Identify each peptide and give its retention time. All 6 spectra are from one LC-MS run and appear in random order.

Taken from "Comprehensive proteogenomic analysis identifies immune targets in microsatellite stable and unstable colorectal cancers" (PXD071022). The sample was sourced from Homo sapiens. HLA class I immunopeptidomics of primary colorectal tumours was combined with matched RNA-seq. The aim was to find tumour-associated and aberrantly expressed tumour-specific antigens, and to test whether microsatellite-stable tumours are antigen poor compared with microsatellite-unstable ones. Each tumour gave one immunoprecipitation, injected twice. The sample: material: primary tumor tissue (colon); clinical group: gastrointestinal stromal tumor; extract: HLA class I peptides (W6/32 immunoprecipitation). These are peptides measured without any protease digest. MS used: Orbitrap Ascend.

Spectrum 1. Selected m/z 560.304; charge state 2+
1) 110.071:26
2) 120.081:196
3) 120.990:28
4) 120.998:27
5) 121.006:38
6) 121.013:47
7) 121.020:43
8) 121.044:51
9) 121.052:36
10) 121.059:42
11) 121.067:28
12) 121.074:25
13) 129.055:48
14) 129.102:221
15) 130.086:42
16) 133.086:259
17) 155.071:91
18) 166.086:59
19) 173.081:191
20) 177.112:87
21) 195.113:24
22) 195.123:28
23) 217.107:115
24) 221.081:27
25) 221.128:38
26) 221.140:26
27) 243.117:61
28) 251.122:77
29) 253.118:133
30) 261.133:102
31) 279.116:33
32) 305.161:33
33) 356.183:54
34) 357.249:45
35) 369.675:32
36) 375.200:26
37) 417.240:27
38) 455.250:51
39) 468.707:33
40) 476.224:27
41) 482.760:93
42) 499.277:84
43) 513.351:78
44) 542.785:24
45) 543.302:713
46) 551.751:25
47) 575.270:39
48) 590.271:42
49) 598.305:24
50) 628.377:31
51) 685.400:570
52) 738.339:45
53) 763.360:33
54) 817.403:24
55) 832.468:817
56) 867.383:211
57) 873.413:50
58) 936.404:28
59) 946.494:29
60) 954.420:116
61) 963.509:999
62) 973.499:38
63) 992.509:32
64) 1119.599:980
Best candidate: GVMFGDRPLK
Probability correct: 99%
Ion assignments:
y8 963.509
precursor 1119.599
y7 832.468
y6 685.400
a2 129.102
imm. F 120.081
y4 513.351
internal MF-CO 251.122
y3 357.249
y1-NH3 130.086
b9 973.499
internal MF 279.116
b7 763.360
y5 628.377
internal FGDR 476.224
Eluted at 54.9 min

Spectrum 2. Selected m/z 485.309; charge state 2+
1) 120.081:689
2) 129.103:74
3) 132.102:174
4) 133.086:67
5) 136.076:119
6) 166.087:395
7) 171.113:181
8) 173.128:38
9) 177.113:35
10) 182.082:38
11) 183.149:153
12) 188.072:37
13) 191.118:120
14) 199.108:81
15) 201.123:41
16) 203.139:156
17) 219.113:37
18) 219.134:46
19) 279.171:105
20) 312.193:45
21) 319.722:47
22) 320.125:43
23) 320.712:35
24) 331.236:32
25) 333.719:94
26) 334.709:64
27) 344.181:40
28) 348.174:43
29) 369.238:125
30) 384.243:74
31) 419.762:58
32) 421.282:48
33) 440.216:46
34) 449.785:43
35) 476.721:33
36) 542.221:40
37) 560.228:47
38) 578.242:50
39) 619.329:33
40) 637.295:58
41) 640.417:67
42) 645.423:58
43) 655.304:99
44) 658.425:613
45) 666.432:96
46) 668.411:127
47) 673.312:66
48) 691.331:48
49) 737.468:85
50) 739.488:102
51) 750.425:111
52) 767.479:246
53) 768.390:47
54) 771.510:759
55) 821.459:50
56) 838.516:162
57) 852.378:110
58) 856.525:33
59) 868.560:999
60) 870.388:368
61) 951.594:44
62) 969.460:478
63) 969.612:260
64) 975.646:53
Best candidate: TPISRLVAL
Probability correct: 99%
Ion assignments:
y8 868.560
y7 771.510
y6 658.425
precursor 969.612
b7 767.479
a2 171.113
y1 132.102
b8 838.516
y2 203.139
b6 668.411
a7 739.488
internal PISRLV 666.432
b2 199.108
b7++ 384.243
y6-H2O 640.417
b6++ 334.709
b8++ 419.762
b3 312.193
internal IS 201.123
internal IS-CO 173.128
y6-H2O++ 320.712
Eluted at 87.5 min

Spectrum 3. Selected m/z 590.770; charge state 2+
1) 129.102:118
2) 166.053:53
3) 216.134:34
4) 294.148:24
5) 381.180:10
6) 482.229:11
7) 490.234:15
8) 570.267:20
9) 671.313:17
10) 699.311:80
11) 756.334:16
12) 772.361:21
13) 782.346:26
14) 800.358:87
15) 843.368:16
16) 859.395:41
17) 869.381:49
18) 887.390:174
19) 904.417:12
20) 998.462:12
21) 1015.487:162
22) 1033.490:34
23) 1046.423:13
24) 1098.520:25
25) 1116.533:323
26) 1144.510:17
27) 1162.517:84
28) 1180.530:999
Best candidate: RSYYETSKM(+15.99)
Probability correct: 99%
Ion assignments:
precursor 1180.530
b7 887.390
b8 1015.487
b6 800.358
b5 699.311
y1 166.053
b7-H2O 869.381
a7 859.395
b6-H2O 782.346
y2 294.148
a6 772.361
b4 570.267
a5 671.313
b8-NH3 998.462
y4 482.229
y3 381.180
Eluted at 19.1 min

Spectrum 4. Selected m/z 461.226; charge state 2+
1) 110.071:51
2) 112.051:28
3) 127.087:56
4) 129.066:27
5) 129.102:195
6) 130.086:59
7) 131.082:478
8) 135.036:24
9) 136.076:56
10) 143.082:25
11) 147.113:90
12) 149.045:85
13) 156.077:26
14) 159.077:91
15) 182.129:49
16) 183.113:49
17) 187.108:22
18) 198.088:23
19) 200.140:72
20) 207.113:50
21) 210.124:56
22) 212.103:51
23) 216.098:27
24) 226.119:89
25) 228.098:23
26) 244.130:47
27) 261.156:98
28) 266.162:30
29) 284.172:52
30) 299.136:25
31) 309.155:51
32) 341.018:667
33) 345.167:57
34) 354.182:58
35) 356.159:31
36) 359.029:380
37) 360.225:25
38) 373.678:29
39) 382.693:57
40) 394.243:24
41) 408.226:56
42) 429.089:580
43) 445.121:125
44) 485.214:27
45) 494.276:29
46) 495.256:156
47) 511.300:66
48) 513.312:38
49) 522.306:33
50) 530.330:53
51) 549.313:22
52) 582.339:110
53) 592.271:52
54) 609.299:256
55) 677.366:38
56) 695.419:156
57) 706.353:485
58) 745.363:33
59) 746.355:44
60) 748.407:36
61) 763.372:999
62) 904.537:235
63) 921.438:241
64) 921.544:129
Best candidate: SAGPNSFNK
Probability correct: 99%
Ion assignments:
y7 763.372
y6 706.353
a2 131.082
y5 609.299
precursor 921.438
y1-H2O 129.102
y4 495.256
y2 261.156
b2 159.077
y1 147.113
internal AGP 226.119
y1-NH3 130.086
y6-NH3++ 345.167
y3 408.226
y5-NH3 592.271
internal PN 212.103
y2-NH3 244.130
y7-H2O 745.363
internal GPNS 356.159
y7-NH3++ 373.678
b3 216.098
internal AG 129.066
internal PNS 299.136
b3-H2O 198.088
Eluted at 21.3 min

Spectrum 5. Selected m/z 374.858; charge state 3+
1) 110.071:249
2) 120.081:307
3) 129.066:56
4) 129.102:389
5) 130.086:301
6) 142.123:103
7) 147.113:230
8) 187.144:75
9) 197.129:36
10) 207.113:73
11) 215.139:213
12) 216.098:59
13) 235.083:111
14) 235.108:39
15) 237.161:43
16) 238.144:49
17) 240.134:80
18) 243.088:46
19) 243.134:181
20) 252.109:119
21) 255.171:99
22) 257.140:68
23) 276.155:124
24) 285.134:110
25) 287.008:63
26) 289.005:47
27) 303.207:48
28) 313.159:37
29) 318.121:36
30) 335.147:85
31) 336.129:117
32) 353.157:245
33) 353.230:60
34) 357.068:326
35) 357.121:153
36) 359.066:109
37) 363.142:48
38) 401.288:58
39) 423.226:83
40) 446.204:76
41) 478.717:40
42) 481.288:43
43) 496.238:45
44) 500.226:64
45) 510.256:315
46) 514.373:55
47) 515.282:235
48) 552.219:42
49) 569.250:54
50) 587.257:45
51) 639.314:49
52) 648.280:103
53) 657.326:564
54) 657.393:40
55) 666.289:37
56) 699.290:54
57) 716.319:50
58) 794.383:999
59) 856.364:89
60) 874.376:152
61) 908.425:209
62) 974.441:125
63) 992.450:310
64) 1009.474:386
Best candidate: LTNHFSFEK
Probability correct: 99%
Ion assignments:
y6 794.383
y5 657.326
y1-H2O 129.102
y8 1009.474
y4 510.256
y8-NH3 992.450
imm. F 120.081
y1-NH3 130.086
imm. H 110.071
internal TNH 353.157
y1 147.113
b2 215.139
y7 908.425
y2 276.155
internal NH 252.109
internal HF 285.134
internal TNH-H2O 335.147
y3 423.226
y7-NH3++ 446.204
a2 187.144
internal FS-CO 207.113
internal HF-CO 257.140
internal TNHF 500.226
internal TN 216.098
y5-H2O 639.314
y8-H2O++ 496.238
internal FS 235.108
b2-H2O 197.129
Probable co-eluting peptide: RPVQKLIRL (3+), giving b3 353.230, y3 401.288, b4 481.288, y4 514.373
Eluted at 52.2 min

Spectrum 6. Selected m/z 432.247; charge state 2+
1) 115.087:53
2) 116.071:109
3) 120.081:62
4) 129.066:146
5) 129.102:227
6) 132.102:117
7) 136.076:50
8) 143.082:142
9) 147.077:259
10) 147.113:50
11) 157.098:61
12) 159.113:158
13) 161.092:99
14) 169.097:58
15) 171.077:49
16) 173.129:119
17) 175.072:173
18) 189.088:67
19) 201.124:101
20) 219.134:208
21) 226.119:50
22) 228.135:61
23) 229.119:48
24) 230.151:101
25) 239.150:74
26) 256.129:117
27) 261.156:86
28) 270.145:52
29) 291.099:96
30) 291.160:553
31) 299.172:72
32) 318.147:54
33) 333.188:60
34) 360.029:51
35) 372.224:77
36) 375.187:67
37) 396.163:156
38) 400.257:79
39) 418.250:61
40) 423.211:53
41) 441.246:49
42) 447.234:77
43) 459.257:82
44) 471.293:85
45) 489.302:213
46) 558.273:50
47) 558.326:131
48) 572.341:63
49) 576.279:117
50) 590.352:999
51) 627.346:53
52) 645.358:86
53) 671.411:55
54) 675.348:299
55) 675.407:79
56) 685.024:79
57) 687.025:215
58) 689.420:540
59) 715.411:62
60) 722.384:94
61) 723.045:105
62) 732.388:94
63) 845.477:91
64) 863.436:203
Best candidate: SSVTKAASL
Probability correct: 99%
Ion assignments:
y6 590.352
y7 689.420
a2 147.077
y5 489.302
y2 219.134
b2 175.072
y1 132.102
b3-H2O 256.129
y2-H2O 201.124
b8 732.388
b7 645.358
y5-H2O 471.293
internal VTKA 400.257
internal TKAA 372.224
b4 375.187
y6-H2O 572.341
y7-H2O 671.411
b7-H2O 627.346
Eluted at 32.6 min